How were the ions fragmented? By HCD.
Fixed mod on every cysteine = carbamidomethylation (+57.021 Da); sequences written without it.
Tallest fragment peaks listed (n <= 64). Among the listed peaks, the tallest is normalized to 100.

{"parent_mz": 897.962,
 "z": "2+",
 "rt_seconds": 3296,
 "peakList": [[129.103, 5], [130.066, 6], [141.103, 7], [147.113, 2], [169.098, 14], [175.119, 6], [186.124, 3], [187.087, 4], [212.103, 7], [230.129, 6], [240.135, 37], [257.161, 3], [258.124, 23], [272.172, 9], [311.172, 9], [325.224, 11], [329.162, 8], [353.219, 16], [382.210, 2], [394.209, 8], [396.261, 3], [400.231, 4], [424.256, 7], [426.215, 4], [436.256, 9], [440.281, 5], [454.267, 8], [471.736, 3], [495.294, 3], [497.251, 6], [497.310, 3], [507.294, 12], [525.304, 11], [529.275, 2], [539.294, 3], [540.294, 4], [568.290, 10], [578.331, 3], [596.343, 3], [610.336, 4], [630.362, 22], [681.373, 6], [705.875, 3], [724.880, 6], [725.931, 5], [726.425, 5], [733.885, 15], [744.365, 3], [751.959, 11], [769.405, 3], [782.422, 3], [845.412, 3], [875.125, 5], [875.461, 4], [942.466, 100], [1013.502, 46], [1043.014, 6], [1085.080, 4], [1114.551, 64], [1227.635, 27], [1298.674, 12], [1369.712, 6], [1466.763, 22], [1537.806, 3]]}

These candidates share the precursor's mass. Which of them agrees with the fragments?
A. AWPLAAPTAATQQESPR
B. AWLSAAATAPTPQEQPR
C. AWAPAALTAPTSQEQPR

C. b and y ions matched to peaks: 9 for A, 7 for B and 24 for C.

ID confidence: confident, 99%
Fragment assignments: [(141.103, "int(AP-CO)"), (169.098, "int(AP)"), (175.119, "y1"), (230.129, "a2"), (240.135, "int(APA)"), (258.124, "b2"), (272.172, "y2"), (311.172, "int(APAA)"), (329.162, "b3"), (353.219, "int(PAAL)"), (400.231, "y3"), (426.215, "b4"), (454.267, "int(PAALT)"), (471.736, "y8 2+"), (497.251, "b5"), (525.304, "int(PAALTA)"), (529.275, "y4"), (540.294, "a6"), (568.290, "b6"), (681.373, "b7"), (724.880, "y14-H2O 2+"), (733.885, "y14 2+"), (744.365, "y6"), (769.405, "y15 2+"), (782.422, "b8"), (845.412, "y7"), (942.466, "y8"), (1013.502, "y9"), (1114.551, "y10"), (1227.635, "y11"), (1298.674, "y12"), (1369.712, "y13"), (1466.763, "y14"), (1537.806, "y15")]